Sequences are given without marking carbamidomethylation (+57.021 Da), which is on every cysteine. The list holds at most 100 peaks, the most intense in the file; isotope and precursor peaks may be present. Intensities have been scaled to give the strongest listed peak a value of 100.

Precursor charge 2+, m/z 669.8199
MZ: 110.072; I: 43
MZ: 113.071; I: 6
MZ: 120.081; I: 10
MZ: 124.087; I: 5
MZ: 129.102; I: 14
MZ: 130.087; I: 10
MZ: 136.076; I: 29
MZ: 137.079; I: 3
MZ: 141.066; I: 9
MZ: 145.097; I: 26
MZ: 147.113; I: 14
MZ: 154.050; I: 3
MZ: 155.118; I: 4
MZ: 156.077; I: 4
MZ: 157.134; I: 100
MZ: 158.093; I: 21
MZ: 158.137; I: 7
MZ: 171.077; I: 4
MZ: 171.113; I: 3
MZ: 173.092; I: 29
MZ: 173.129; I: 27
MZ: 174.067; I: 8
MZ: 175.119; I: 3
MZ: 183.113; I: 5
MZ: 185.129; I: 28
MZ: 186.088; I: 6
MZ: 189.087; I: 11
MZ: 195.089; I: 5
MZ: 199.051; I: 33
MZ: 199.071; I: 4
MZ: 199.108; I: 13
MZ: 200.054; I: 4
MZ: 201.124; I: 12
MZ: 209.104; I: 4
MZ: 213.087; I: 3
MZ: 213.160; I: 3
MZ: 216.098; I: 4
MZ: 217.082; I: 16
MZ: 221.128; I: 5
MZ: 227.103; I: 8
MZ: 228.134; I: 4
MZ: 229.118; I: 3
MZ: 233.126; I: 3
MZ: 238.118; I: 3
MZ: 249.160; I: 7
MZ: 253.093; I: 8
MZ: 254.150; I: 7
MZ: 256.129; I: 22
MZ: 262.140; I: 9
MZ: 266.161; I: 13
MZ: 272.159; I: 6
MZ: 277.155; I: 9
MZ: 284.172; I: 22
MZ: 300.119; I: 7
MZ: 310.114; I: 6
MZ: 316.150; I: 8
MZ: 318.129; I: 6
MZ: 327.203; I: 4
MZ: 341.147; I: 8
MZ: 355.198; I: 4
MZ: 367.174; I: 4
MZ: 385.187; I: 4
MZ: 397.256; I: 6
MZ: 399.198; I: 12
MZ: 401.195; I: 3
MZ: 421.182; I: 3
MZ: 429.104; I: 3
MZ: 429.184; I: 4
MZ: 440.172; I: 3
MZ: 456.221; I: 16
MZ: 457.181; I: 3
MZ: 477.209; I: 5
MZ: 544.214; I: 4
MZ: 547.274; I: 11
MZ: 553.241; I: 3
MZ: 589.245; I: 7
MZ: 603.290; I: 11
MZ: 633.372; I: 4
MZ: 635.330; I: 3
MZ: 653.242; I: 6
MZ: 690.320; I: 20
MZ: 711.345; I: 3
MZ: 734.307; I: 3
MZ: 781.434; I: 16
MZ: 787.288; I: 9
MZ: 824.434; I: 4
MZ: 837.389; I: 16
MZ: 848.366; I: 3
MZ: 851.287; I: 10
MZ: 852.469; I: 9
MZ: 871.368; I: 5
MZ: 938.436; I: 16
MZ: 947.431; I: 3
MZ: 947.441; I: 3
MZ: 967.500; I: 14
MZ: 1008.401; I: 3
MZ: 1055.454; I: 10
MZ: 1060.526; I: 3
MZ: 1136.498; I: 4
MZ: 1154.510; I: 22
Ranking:
* AISETFSFGHDK (high)
Modifications: none; Molecular formula: C60H87N15O20; Error: +0.0 ppm; Matched intensity: 39%; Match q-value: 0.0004; Cleavage: one end was not made by the enzyme; Residues the ladder does not order: A1-I2
Annotated peaks: immonium H (110.072); immonium F (120.081); y1-18 (129.102); y1-17 (130.087); y1 (147.113); a2 (157.134); a2+i (158.137); b2 (185.129); b3-18 (254.150); y2 (262.140); b3 (272.159); int SET-18 (300.119); int GHD (310.114); int SET (318.129); y3 (399.198); y4 (456.221); int FGHD (457.181); y5 (603.290); y6 (690.320); y7 (837.389); y8 (938.436); y10-18 (1136.498); y10 (1154.510)

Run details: The study covers Spodoptera frugiperda and Trichoplusia ni. Recorded for this sample: strain: Sf21; material: cells; extract: tryptic peptides, high pH reversed-phase prefractionated; method: MaxQuant Andromeda peak list, HCD FTMS. Digestion protease: trypsin. The software merged each recognised isotope cluster into one peak at charge 1.